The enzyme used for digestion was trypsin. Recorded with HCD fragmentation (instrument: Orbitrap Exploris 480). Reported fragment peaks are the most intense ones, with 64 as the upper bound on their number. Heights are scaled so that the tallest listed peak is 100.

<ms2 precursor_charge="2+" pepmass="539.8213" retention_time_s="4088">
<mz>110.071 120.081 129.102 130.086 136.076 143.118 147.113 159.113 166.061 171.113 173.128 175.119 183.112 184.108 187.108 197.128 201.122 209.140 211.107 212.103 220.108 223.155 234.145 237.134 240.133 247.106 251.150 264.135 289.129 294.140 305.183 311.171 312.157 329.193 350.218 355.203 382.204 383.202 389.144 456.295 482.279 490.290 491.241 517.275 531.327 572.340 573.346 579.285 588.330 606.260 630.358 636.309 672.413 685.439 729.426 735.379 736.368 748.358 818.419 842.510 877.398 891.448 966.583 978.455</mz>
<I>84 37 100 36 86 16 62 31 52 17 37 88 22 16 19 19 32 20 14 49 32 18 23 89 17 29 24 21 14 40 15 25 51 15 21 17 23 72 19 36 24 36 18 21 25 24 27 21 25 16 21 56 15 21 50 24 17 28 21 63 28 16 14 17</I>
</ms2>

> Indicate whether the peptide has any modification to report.
No, there is none to report.

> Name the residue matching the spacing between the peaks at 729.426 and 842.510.
They sit 113.084 apart, and that matches leucine or isoleucine (L/I) (residue mass 113.084).

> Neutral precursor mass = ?
Result 1077.628 Da; calc: (m/z − 1.00728) × 2.

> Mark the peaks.
y(1)+	147.113
y(7)+	729.426
y(8)+	842.510
y(9)++	490.290
b(2)+	237.134
b(3)+	350.218
y(1)-H2O+	129.102
y(1)-NH3+	130.086
a(2)+	209.140
immonium H	110.071

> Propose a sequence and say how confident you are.
VHLGLQGNLK
Confidence: 0.99
Apparently also in the isolation window: IDKTDYM[Oxidation]VGSYGPR (3+), giving y(1)+ 175.119, y(3)+ 329.193, y(5)+ 579.285, y(6)+ 636.309, y(7)+ 735.379